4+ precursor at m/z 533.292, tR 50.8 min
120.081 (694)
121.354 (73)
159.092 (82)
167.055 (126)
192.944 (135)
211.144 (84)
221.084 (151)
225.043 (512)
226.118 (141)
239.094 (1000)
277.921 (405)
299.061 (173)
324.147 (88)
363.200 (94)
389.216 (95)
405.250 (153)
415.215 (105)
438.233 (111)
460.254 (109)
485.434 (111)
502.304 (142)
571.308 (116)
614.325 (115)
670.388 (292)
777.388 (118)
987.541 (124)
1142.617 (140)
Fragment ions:
  438.233 y4
  211.144 b2 +IP
  405.250 b4 +PP
  502.304 b5 +P
  670.388 b7 +PA
  987.541 b10 +PYG
  226.118 y2-H2O
  389.216 int PPPP
  460.254 int PPPPA
  120.081 imm F
Putative peptide: IPPPPPAPYGPGIFPPPPPQP
Estimated confidence: 90%
Modifications: none
Chemical formula: C107H152N22O24
Monoisotopic mass: 2129.1350 Da
Intensity explained: 35%
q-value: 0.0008
Organism: Homo sapiens
Measured neutral mass: 2129.139 Da
Order not fixed by the main ion series: I1-P2, P6-A7, P8-G10, P11-P17, P18-P21

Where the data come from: Source organism: Homo sapiens. Sample details: extract: immunoprecipitation of PFN1. Proteins were subjected to digestion with trypsin. The peptide ions were fragmented by HCD; the mass spectrometer was Q Exactive.